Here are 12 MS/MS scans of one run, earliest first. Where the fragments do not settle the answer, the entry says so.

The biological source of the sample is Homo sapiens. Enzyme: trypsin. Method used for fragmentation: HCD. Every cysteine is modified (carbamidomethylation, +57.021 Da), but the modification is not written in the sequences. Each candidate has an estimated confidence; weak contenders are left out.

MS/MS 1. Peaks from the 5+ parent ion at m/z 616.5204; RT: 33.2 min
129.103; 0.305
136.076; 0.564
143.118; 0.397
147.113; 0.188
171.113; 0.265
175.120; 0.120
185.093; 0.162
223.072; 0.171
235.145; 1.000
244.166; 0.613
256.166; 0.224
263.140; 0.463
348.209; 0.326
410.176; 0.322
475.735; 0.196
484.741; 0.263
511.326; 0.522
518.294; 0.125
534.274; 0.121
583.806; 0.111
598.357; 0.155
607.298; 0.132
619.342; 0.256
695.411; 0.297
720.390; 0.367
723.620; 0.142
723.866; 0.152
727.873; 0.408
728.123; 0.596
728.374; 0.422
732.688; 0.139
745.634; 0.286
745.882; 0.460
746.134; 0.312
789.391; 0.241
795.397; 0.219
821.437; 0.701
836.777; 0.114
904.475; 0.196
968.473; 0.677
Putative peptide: VASGEQKEDQSEDKKRPSLPSSPSPGLPK (possible)
Matched peaks: 244.17 y2, 511.33 y5, 143.12 a2, 348.21 y7^2, 129.10 y1-H2O, 695.41 y7, 171.11 b2, 256.17 y5^2, 795.40 b22^3, 147.11 y1, 598.36 y6
Apparently also in the isolation window: YVM(+15.99)TTTTLER (2+), giving 175.12 y1, 263.14 b2, 410.18 b3, 518.29 y4, 619.34 y5, 720.39 y6, 821.44 y7, 968.47 y8

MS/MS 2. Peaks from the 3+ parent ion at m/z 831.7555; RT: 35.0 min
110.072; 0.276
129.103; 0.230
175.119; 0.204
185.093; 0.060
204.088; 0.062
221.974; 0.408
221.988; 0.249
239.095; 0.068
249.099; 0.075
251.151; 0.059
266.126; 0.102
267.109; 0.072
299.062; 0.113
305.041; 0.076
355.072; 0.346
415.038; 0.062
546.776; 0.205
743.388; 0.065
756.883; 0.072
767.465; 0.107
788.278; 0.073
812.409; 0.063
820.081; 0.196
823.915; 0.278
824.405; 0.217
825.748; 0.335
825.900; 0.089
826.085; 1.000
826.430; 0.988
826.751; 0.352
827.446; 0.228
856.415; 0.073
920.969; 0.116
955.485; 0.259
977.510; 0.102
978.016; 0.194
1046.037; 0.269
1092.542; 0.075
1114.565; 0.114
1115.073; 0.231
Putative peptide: QHHHLLQSPVSHHEPESPQLR (probable)
Chemical formula: C108H165N37O32
Residues the ladder does not order: Q1-H2, L6-S8, P9-H12, E14-L20
Matched peaks: 826.09 prec-NH3^3, 825.75 prec-H2O^3, 110.07 imm H, 1046.04 y18^2, 955.49 y8, 1115.07 y19^2 13C, 546.78 y9^2, 175.12 y1, 978.02 y17^2 13C, 920.97 y16^2, 1114.57 y19^2, 977.51 y17^2, 266.13 b2, 825.90 b14-NH3^2, 1092.54 y9, 249.10 b2-NH3, 756.88 y13^2, 267.11 HE internal, 185.09 SP internal, 251.15 HL internal

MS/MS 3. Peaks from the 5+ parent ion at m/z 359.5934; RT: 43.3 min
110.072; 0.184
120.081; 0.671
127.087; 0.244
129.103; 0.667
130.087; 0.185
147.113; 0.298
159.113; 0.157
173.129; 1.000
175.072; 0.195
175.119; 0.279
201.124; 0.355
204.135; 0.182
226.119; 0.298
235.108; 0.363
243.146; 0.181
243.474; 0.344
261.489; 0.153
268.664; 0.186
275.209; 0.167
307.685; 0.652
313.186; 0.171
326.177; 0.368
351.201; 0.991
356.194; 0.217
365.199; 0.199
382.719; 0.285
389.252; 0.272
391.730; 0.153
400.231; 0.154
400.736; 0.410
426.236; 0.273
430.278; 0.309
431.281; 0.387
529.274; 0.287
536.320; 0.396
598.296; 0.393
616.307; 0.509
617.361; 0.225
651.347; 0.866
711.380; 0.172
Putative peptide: RKDEISVDSLDFNKK (probable)
Chemical formula: C77H128N22O27
Residues the ladder does not order: R1-D3, I5-S6, V7-D8
Matched peaks: 651.35 y5, 120.08 imm F, 129.10 y1-H2O, 536.32 y4, 326.18 y5^2, 147.11 y1, 529.27 b4, 382.72 y6^2, 426.24 y7^2, 389.25 y3, 365.20 b6^2, 268.66 y4^2, 130.09 y1-NH3, 711.38 b6-H2O, 275.21 y2, 400.23 b3

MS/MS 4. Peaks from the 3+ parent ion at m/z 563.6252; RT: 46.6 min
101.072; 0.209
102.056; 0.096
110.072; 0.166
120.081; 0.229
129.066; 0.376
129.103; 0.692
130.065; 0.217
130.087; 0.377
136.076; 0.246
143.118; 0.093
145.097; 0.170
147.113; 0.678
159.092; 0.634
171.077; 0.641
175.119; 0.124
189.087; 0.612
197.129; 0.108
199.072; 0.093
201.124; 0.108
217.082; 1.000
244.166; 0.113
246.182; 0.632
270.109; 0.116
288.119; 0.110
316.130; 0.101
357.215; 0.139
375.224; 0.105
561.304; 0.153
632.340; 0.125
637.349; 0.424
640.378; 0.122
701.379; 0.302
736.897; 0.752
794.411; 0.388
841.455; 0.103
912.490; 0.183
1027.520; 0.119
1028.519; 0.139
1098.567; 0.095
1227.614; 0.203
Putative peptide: TDAQSRPTSLAWEVK (confident)
Chemical formula: C73H117N21O25
Residues the ladder does not order: S5-L10
Matched peaks: 217.08 b2, 736.90 y13^2, 129.10 y1-H2O, 147.11 y1, 159.09 imm W, 246.18 y2, 189.09 a2, 637.35 y11^2, 794.41 y14^2, 130.09 y1-NH3, 701.38 y12^2, 101.07 imm Q, 561.30 y4, 357.22 y3-H2O, 632.34 y5, 270.11 b3-H2O, 288.12 b3, 201.12 SL internal, 375.22 y3, 316.13 WE internal, 102.06 imm E, 199.07 b2-H2O

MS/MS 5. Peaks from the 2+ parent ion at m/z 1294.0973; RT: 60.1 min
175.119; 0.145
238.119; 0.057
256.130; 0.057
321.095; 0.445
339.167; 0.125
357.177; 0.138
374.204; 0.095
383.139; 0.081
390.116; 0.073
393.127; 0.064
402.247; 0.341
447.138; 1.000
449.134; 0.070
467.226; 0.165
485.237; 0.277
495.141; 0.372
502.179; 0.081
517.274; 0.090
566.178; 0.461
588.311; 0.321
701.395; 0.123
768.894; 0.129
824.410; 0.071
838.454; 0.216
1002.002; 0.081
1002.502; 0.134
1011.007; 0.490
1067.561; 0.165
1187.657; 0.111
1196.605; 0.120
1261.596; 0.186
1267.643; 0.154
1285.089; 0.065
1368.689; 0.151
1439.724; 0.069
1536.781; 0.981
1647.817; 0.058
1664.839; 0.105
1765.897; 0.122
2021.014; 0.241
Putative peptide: MM(+15.99)CGAPSATQPATAETQHIADQVR (possible) / M(+15.99)MCGAPSATQPATAETQHIADQVR (unlikely)
Matched peaks for the leading candidate: 1536.78 y14, 1011.01 y19^2, 402.25 y3, 588.31 y5, 485.24 PSATQ internal, 2021.01 y19, 838.45 y7, 1067.56 y9, 1267.64 y11, 1368.69 y12, 175.12 y1, 357.18 PSAT internal, 1002.50 y19-NH3^2, 768.89 y14^2, 701.40 y6, 1765.90 y16, 1196.61 y10, 1664.84 y15, 517.27 y4, 1002.00 y19-H2O^2, 824.41 y15-NH3^2, 1439.72 y13, 1285.09 prec-H2O^2, 1647.82 y15-NH3, 256.13 APS internal, 238.12 APS-H2O internal

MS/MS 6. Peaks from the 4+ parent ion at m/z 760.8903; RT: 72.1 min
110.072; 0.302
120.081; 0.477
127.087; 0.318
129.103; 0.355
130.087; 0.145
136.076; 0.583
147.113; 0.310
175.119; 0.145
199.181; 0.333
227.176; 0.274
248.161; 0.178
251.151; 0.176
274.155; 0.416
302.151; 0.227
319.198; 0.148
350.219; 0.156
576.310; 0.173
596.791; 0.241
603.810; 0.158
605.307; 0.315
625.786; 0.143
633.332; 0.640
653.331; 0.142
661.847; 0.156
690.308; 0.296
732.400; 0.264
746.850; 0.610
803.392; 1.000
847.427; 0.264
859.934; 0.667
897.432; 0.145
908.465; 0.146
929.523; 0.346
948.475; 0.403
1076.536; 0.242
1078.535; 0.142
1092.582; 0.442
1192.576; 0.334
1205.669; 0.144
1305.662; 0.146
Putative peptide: (+43.01)-KFVIHPESNNLIIIETDHNAYTEATK (probable)
Chemical formula: C135H210N36O44
Residues the ladder does not order: K1-N10, T16-H18, N19-E23
Matched peaks: 803.39 y14^2, 859.93 y15^2, 746.85 y13^2, 136.08 imm Y, 120.08 imm F, 129.10 y1-H2O, 1192.58 b10-NH3, 199.18 LI-CO internal, 605.31 b10^2, 147.11 y1, 110.07 imm H, 690.31 y12^2, 227.18 LI internal, 596.79 b10-NH3^2, 302.15 b2-NH3, 248.16 y2, 251.15 IH internal, 661.85 b11^2, 350.22 VIH internal, 319.20 y3, 1305.66 b11-NH3, 130.09 y1-NH3, 897.43 y8, 625.79 y11^2, 1078.54 b9-NH3, 653.33 b11-NH3^2

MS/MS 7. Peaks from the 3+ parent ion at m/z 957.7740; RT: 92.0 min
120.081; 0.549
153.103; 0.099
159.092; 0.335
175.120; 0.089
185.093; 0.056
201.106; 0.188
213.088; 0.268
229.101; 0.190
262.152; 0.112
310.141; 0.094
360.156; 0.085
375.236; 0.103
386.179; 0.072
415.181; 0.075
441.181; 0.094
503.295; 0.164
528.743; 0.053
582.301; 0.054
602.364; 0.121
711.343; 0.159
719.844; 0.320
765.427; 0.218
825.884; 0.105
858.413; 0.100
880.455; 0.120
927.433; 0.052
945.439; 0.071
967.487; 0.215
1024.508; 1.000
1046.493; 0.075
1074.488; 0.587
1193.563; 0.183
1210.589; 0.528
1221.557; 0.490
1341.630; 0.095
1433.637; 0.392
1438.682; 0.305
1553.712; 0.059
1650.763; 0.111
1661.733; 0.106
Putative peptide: NDRPVEFSEFPDPMWGSDYVQLSR (confident)
Chemical formula: C128H183N33O41S
Residues the ladder does not order: N1-R3, P4-V5
Matched peaks: 1024.51 y9, 1074.49 b9, 120.08 imm F, 1210.59 y10, 1221.56 b10, 1433.64 b12, 159.09 imm W, 719.84 y12^2, 1438.68 y12, 213.09 PD internal, 765.43 y6, 967.49 y8, 229.10 PM internal, 201.11 PM-CO internal, 1193.56 y10-NH3, 503.30 y4, 711.34 b6, 602.36 y5, 880.46 y7, 262.15 y2, 1650.76 y14, 1661.73 b14, 825.88 y14^2, 375.24 y3, 858.41 b7, 1341.63 y11, 310.14 PDP internal, 441.18 PDPM internal, 175.12 y1, 360.16 FPD internal, 1046.49 a9, 415.18 PMW internal, 386.18 b3, 945.44 b8, 1553.71 y13, 185.09 PD-CO internal, 582.30 b5, 528.74 b9-H2O^2, 927.43 b8-H2O

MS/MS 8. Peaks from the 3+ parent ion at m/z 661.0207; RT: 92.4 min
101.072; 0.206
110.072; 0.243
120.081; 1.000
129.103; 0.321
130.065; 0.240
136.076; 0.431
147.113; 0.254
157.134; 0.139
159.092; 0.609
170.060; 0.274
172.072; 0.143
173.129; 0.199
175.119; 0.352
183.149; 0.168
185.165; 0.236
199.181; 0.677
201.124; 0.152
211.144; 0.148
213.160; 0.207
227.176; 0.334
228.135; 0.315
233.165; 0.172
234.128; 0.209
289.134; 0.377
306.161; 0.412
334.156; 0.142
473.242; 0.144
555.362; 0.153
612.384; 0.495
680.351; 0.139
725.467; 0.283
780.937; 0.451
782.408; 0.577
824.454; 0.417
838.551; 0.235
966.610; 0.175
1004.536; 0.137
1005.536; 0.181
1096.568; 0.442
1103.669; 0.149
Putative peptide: WFSPLSCHQLLGPGLLR (confident)
Chemical formula: C92H141N25O22S
Residues the ladder does not order: W1-F2, P4-C7, P13-L16
Matched peaks: 120.08 imm F, 199.18 LL-CO internal, 159.09 imm W, 612.38 y6, 780.94 y14^2, 824.45 y15^2, 306.16 a2, 175.12 y1, 227.18 LL internal, 725.47 y7, 110.07 imm H, 838.55 y8, 101.07 imm Q, 173.13 LS-CO internal, 966.61 y9, 183.15 PL-CO internal, 555.36 y5, 201.12 LS internal, 1103.67 y10, 211.14 PL internal, 334.16 b2

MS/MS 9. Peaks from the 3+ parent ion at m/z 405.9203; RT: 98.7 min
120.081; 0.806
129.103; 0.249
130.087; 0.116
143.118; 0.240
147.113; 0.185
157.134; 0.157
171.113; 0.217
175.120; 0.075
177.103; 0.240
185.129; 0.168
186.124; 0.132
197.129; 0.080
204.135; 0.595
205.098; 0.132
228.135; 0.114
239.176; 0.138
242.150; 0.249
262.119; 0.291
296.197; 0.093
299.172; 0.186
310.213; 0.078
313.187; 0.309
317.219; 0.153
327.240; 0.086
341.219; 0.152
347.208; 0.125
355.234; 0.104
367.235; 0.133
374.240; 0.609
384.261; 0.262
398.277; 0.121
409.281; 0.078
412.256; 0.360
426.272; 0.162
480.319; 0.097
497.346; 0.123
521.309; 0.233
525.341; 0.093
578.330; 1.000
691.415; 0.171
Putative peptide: VALAGLLGFGLGK (confident)
Chemical formula: C58H98N14O14
Residues the ladder does not order: V1-A2, L3-A4
Matched peaks: 578.33 y6, 120.08 imm F, 374.24 y4, 204.14 y2, 412.26 b5, 313.19 ALAG internal, 262.12 GFG internal, 384.26 a5, 242.15 LAG internal, 129.10 y1-H2O, 143.12 a2, 177.10 GF-CO internal, 521.31 y5, 171.11 b2, 147.11 y1, 691.42 y7, 185.13 AL internal, 157.13 AL-CO internal, 317.22 y3, 341.22 GLLG internal, 186.12 y2-H2O, 205.10 GF internal, 497.35 a6, 130.09 y1-NH3, 228.14 GLG internal, 355.23 b4, 525.34 b6, 327.24 a4

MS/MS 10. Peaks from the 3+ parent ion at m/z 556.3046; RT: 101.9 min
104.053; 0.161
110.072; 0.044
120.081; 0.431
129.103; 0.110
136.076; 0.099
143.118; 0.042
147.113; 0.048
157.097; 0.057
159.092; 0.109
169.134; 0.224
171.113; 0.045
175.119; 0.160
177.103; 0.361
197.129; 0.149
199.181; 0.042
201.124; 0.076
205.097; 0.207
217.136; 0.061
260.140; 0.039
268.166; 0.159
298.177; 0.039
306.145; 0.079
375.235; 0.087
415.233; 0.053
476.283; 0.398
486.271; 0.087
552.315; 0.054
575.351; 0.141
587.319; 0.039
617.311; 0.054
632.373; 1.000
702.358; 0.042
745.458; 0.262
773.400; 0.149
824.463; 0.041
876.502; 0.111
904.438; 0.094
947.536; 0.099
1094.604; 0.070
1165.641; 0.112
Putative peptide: GFTPVAFAMLGVTTVR (confident)
Chemical formula: C77H123N19O20S
Residues the ladder does not order: G1-F2, P4-V5, T14-V15
Matched peaks: 632.37 y6, 120.08 imm F, 476.28 y4, 177.10 a2, 745.46 y7, 169.13 PV-CO internal, 205.10 b2, 104.05 imm M, 175.12 y1, 268.17 PVA internal, 773.40 b8-H2O, 197.13 PV internal, 575.35 y5, 1165.64 y11, 876.50 y8, 129.10 GV-CO internal, 947.54 y9, 904.44 b9-H2O, 486.27 PVAFA internal, 375.24 y3, 306.15 b3, 201.12 VT internal, 1094.60 y10, 157.10 GV internal, 617.31 PVAFAM internal, 415.23 PVAF internal, 171.11 VA internal, 143.12 VA-CO internal, 702.36 b7-H2O, 298.18 TPV internal

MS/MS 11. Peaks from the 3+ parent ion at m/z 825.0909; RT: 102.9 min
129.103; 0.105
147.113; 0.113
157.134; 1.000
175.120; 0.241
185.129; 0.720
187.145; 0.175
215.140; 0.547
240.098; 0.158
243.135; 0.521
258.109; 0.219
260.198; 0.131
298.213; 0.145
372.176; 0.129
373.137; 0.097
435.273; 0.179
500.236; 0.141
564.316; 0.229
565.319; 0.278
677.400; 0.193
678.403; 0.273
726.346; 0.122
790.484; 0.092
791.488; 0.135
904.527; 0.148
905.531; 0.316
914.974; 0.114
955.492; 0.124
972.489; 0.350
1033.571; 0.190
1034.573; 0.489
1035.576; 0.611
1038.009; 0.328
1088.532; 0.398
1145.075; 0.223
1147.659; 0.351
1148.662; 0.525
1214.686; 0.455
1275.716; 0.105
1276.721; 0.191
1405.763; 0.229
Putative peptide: AILTMDEQEDLPKDMLEQLLK (probable)
Chemical formula: C107H181N25O37S2
Residues the ladder does not order: A1-I2, E7-L11, P12-Q18
Matched peaks: 157.13 a2, 185.13 b2, 1214.69 y10, 1088.53 y18^2, 972.49 y16^2, 1038.01 y17^2, 1145.08 y19^2, 187.15 y3^2, 298.21 b3, 260.20 y2, 914.97 y15^2, 147.11 y1, 129.10 y1-H2O, 373.14 DEQ internal

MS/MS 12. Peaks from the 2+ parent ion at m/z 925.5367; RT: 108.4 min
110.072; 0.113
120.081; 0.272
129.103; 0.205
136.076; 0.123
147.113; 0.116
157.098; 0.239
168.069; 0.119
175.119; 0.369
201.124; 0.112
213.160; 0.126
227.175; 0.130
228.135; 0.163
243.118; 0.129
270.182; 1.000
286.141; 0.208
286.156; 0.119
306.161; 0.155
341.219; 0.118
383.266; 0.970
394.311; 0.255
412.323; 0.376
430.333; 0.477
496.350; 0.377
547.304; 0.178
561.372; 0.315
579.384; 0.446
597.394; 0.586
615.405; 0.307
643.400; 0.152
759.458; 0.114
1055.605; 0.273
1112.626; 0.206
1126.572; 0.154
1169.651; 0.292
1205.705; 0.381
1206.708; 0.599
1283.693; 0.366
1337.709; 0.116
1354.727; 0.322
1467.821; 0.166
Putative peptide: (+43.01)-LIILANGGPQALVQIMR (confident)
Chemical formula: C82H144N24O22S
Residues the ladder does not order: P9-A11, L12-V13, Q14-I15
Matched peaks: 270.18 b2, 383.27 b3, 496.35 b4, 175.12 y1, 1283.69 y12, 1354.73 y13, 1169.65 y11, 1055.61 y9, 157.10 b1, 1112.63 y10, 129.10 a1, 547.30 y4, 1467.82 y14, 228.14 VQ internal, 306.16 y2, 227.18 II internal, 213.16 LV internal, 341.22 LVQ internal, 1337.71 y13-NH3, 759.46 y6